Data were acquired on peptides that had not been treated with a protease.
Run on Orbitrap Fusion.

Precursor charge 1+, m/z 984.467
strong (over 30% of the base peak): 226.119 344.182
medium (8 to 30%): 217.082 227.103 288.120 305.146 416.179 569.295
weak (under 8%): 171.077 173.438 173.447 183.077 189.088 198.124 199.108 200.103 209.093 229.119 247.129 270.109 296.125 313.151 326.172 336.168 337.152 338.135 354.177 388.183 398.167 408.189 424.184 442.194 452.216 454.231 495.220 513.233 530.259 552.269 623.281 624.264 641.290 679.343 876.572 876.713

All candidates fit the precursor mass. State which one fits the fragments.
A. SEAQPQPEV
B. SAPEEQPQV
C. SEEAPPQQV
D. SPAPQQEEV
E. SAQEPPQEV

A

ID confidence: 0.99
Fragment ions: {"a2": 189.088, "internal-QP-28": 198.124, "internal-PE-28": 199.108, "internal-AQ": 200.103, "internal-PE-18": 209.093, "b2": 217.082, "internal-QP": 226.119, "internal-PE": 227.103, "y2-18": 229.119, "y2": 247.129, "b3": 288.120, "y3-18": 326.172, "y3": 344.182, "internal-QPQ": 354.177, "a4": 388.183, "b4-18": 398.167, "b4": 416.179, "internal-PQPE": 452.216, "y4-18": 454.231, "b5-18": 495.220, "b5": 513.233, "y5-17": 552.269, "y5": 569.295, "b6-18": 623.281, "b6-17": 624.264, "b6": 641.290, "y6-18": 679.343}